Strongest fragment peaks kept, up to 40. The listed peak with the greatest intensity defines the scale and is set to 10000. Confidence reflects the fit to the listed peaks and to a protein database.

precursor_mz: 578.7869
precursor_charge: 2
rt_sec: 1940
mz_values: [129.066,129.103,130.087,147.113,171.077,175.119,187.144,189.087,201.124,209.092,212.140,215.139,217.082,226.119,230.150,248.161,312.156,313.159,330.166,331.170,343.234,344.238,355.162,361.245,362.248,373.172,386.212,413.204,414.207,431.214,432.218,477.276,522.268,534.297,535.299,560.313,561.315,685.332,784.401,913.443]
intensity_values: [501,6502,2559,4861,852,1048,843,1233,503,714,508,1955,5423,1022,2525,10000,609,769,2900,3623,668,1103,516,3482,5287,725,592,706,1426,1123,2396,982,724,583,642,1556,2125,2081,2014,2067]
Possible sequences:
#1 DKEVYFAER | high
Calculated monoisotopic mass: 1155.5560 Da; Error: +2.8 ppm; Matched intensity: 13%; Cleavages seen: 5 of 8; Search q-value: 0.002; From protein: Cysteine-rich protein 1 (Crip1, P63254); Protein positions: 8-16; Residues whose order the peaks leave open: D1-K2, F6-E8
Peaks accounted for:
- y_1, 175.119
- b_2-H2O, 226.119
- b_3-H2O, 355.162
- b_3, 373.172
- y_4, 522.268
- y_5, 685.332
- y_6, 784.401
- y_7, 913.443

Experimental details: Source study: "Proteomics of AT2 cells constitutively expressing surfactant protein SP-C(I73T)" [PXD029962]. Organism(s): Mus musculus. Proteins were proteolysed with trypsin. Note that the data were acquired on Q Exactive HF with HCD fragmentation.